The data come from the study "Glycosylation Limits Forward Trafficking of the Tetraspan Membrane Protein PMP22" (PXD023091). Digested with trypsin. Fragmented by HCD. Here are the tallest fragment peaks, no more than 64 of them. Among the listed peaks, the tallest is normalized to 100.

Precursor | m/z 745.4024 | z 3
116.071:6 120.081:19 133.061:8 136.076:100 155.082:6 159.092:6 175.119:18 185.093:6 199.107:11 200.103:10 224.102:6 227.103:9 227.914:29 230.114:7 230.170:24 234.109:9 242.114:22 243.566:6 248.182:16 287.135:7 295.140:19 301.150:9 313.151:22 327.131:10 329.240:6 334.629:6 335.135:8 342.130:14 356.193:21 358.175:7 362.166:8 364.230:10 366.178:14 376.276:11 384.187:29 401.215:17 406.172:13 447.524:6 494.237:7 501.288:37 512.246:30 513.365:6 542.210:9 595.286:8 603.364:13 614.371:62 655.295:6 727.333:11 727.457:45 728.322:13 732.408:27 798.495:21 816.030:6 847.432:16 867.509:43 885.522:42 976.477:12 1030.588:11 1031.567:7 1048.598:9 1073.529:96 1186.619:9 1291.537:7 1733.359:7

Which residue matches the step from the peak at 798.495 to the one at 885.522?
Between the peaks lies a gap of 87.027, matching serine (S), for which the residue mass is 87.032.

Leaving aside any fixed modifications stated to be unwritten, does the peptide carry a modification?
Yes, namely a TMT 6/10/11-plex tag on the N-terminus.

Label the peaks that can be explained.
| m/z | ion |
|---|---|
| 136.076 | Imm-Y |
| 175.119 | y1 |
| 199.107 | internal PE-CO |
| 227.103 | internal PE |
| 230.170 | whole tag |
| 329.240 | b1 |
| 342.130 | internal PED |
| 501.288 | b3 |
| 542.210 | internal PEDEA |
| 603.364 | y5 |
| 614.371 | b4 |
| 655.295 | internal PEDEAL |
| 727.457 | b5 |
| 732.408 | y6 |
| 798.495 | b6 |
| 847.432 | y7 |
| 867.509 | b7-H2O |
| 885.522 | b7 |
| 976.477 | y8 |
| 1030.588 | b8-H2O |
| 1048.598 | b8 |
| 1073.529 | y9 |
| 1186.619 | y10 |

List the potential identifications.
(+229.16)-VGDLLASYIPEDEALMLR
Certainty: 99%

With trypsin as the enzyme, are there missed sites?
Missed cleavages: none.

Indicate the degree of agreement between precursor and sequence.
The deviation from the calculated m/z of 745.4028 is -0.6 ppm.

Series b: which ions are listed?
b1, b3, b4, b5, b6, b7 and b8.